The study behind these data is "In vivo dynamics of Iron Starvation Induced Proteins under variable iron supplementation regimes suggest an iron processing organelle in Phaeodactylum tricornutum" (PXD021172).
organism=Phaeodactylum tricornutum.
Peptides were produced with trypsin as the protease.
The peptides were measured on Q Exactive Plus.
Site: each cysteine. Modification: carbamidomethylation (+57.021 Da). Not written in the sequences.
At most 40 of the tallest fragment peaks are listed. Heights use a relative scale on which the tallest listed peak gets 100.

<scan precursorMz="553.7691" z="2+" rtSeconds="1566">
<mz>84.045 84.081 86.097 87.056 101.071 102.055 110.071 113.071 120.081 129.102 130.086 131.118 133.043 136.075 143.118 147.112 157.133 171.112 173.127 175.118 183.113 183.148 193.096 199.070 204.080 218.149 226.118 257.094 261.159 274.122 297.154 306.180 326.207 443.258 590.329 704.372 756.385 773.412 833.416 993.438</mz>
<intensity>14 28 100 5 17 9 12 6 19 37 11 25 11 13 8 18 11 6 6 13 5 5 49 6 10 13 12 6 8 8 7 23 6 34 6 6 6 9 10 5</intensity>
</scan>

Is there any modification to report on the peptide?
No modification to report.

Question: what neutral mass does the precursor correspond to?
1105.524 Da = 2 × (m/z − 1.00728).

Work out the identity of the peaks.
147.112: y1; 218.149: y2; 443.258: y4; 590.329: y5; 704.372: y6; 833.416: y7; 993.438: y8; 274.122: b2; 129.102: y1-18; 130.086: y1-17; 297.154: PQA internal; 84.045: imm. E-18; 84.081: imm. K-17; 86.097: imm. L/I; 87.056: imm. N; 101.071: imm. Q; 102.055: imm. E; 120.081: imm. F; 133.043: imm. C(cam)

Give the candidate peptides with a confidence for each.
1. LCENFPQAK: 99%

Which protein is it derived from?
ATP-grasp domain-containing protein (PHATRDRAFT_37283, B7G2N1), residues 269 to 277.